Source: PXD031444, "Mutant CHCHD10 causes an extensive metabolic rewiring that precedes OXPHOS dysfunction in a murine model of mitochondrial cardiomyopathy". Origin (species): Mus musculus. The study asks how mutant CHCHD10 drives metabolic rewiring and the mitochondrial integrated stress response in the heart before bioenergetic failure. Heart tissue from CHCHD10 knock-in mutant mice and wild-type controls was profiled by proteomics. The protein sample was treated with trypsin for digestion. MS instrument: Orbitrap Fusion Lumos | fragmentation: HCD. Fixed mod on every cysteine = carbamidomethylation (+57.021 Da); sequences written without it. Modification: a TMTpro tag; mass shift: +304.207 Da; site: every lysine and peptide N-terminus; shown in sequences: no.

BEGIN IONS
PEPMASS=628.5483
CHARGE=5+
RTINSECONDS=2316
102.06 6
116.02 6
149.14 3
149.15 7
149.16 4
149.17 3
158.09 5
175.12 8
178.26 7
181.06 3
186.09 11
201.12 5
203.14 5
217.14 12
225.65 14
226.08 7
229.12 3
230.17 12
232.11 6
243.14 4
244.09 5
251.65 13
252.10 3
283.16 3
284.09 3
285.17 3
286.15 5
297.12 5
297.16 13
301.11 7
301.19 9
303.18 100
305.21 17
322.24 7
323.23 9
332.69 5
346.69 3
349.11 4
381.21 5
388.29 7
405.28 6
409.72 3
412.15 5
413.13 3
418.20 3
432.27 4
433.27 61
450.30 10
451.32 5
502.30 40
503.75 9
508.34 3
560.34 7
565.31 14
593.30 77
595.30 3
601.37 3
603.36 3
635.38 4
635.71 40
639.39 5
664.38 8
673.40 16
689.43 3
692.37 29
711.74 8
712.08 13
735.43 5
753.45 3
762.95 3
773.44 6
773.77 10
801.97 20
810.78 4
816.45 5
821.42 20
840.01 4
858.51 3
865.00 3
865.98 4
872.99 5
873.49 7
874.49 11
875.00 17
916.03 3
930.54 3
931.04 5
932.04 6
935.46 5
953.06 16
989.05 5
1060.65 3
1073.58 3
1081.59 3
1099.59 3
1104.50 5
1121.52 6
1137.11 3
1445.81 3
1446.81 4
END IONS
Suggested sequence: QCVENADLPEGEKKPIDQR (confidence 99%)
Modified residues: only the fixed ones
Theoretical neutral mass: 3137.6961 Da
Backbone bonds with an ion: 14 of 18
Source protein: 26S proteasome non-ATPase regulatory subunit 1 (Psmd1, Q3TXS7)
Protein positions: 111-129
Protein's organism: Mus musculus
Precursor neutral mass: 3137.705 Da
Residues the ladder does not order: G11-K13, K14-I16
Peak labels: 175.12 y1; 303.18 y2; 418.20 y3; 1060.65 y6; 840.01 y9²⁺; 560.34 y9³⁺; 603.36 y10³⁺; 953.06 y11²⁺; 635.71 y11³⁺; 673.40 y12³⁺; 711.74 y13³⁺; 735.43 y14³⁺; 773.44 y15³⁺; 816.45 y16³⁺; 433.27 b1; 593.30 b2; 692.37 b3; 821.42 b4; 935.46 b5; 1121.52 b7; 158.09 y1-NH3; 285.17 y2-H2O; 286.15 y2-NH3; 1104.50 b7-NH3; 405.28 a1; 565.31 a2; 664.38 a3; 186.09 internal-NA; 201.12 internal-VE-CO; 226.08 internal-EN-H2O; 229.12 internal-VE; 244.09 internal-EN; 301.11 internal-NAD; 102.06 imm E; 305.21 tag ion; 712.08 y13³⁺ iso1; 773.77 y15³⁺ iso1